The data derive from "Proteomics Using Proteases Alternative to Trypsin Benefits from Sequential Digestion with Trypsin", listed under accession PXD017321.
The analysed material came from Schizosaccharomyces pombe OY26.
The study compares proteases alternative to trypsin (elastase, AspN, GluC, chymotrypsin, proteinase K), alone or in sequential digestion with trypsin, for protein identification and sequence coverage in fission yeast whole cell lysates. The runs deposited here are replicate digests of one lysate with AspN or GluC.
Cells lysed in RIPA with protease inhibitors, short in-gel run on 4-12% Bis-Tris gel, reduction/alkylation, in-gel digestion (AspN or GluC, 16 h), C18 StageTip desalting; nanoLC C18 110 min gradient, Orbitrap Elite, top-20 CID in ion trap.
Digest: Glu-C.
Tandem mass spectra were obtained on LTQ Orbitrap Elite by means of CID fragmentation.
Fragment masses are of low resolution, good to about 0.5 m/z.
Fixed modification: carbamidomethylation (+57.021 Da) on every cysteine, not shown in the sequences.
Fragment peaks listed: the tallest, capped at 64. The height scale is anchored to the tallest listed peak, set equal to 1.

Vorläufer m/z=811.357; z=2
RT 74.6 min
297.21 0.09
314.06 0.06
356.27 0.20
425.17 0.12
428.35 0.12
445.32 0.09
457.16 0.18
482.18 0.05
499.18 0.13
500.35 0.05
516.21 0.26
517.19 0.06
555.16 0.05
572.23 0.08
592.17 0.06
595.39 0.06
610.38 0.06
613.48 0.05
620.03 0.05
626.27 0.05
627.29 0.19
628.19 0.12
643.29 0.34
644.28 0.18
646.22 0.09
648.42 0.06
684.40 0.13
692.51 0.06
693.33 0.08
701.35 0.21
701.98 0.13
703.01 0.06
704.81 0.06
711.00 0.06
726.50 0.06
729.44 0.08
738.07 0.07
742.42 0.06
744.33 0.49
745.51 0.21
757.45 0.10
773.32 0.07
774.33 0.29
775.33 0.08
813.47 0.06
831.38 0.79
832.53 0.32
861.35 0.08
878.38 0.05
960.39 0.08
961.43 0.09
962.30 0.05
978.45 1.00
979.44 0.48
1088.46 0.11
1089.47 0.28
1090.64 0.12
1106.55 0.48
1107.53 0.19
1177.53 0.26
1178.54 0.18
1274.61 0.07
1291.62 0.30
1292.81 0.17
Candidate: MAQNAQFSTWTHAE [0.99]
Explained intensity: 77%; Protein: NADP-specific glutamate dehydrogenase (gdh1, P78804); Location: 381-394; Protein's organism: Schizosaccharomyces pombe; Precursor neutral mass: 1620.699 Da
Annotated peaks: y(8) (978.45), y(7) (831.38), y(6) (744.33), y(9) (1106.55), y(5) (643.29), y(7) isotope (832.53), y(11) (1291.62), b(7)-NH3 (774.33), y(9)-NH3 (1089.47), y(10) (1177.53), b(5) (516.21), y(12)-H2O++ (701.35), y(6) isotope (745.51), y(3) (356.27), y(9) isotope (1107.53), b(6)-NH3 (627.29), y(4) (457.16), y(10) isotope (1178.54), b(6) (644.28), y(11) isotope (1292.81), b(5)-NH3 (499.18), y(9)-NH3 isotope (1090.64), y(9)-H2O (1088.46), b(4) (445.32), b(9)-H2O (961.43), y(11)++ (646.22), y(8)-H2O (960.39), b(8)-NH3 (861.35), b(7)-NH3 isotope (775.33), y(11)-NH3 (1274.61), b(7)-H2O (773.32), b(3)-NH3 (314.06), b(5) isotope (517.19), y(7)-H2O (813.47), b(6)-H2O (626.27), b(8) (878.38), b(5)-NH3 isotope (500.35), b(9)-H2O isotope (962.30)